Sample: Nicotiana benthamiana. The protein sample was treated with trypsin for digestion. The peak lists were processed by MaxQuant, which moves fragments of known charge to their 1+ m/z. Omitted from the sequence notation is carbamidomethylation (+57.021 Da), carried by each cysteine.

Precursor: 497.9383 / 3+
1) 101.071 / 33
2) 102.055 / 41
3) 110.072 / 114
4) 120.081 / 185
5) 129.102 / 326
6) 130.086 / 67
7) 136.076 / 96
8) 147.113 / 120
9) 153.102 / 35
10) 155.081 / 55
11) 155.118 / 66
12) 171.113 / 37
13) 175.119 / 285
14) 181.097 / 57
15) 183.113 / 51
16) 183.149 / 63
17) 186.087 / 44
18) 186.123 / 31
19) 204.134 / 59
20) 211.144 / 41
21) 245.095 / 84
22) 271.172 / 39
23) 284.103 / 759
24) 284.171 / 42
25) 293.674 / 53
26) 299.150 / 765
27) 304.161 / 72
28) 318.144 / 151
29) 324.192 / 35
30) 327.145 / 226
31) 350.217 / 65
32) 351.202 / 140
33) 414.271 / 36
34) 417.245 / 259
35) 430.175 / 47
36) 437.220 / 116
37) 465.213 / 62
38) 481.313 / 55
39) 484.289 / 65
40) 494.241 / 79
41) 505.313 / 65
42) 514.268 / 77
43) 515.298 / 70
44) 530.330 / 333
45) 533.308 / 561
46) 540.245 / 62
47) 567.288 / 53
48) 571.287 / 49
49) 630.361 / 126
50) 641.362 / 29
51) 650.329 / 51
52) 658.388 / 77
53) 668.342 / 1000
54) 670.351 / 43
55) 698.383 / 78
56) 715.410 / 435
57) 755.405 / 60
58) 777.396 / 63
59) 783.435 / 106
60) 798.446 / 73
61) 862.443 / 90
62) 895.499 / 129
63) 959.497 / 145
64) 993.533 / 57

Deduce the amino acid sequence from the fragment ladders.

Precursor m/z 497.9383 at 3+ works out to 1490.793 Da neutral mass.

y series, reading in from the C-terminus, initial value water plus a proton (19.018):
y1 175.119: +156.101 = R
y2 304.161: +129.042 = E
y3 417.245: +113.084 = L/I
y4 530.330: +113.085 = L/I
y5 658.388: +128.058 = Q
y6 715.410: +57.022 = G
y7 862.443: +147.033 = M(+15.99)
y8 959.497: +97.054 = P
Step from the last y ion to MH+: 532.30 = unidentified residues

b ladder, starting at 1.007 for a proton, read from the N-terminus:
b ion 533.308: +532.301 = unidentified residues
b ion 630.361: +97.053 = P
b ion 777.396: +147.035 = M(+15.99)

That gives <gap 532.301>PM[Oxidation]GQLLER; these steps do not settle the rest. Each L may be isoleucine.

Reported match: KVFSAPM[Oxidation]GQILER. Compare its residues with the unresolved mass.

532.301: KVFSA, 532.301 by calculation
Calculated mass 1490.792 Da; observed 1490.793 Da.

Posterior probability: 99%
Fragment assignments: b5 = 533.308, y6 = 715.410, y4 = 530.330, y1 = 175.119, y3 = 417.245, imm F = 120.081, y8 = 959.497, y8-CH4SO = 895.499, b6 = 630.361, y7 = 862.443, y6-NH3 = 698.383, y5 = 658.388, y7-CH4SO = 798.446, y2 = 304.161, b5-H2O = 515.298, a5 = 505.313, b7 = 777.396, int PM[Oxidation]GQ = 430.175, imm E = 102.055, b2-NH3 = 211.144, imm Q = 101.071, y5-NH3 = 641.362